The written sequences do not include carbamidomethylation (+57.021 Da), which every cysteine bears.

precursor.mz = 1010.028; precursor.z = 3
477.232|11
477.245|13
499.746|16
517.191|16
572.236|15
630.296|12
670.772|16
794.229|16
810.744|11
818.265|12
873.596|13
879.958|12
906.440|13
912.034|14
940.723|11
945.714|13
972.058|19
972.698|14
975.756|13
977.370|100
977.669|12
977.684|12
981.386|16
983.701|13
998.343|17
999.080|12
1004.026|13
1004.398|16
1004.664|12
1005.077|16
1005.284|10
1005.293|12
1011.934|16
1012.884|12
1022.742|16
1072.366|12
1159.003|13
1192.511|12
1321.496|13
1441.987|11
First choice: unidentified
Precursor neutral mass: 3027.062 Da

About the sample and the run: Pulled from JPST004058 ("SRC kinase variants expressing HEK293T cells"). Origin (species): Homo sapiens. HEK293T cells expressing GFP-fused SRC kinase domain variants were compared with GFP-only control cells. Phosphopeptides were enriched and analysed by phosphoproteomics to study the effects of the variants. Sample details: strain: HEK293T; material: cell lysate; extract: TiO2 phosphopeptide enrichment; genotype: GFP only (control). The enzyme used for digestion was trypsin.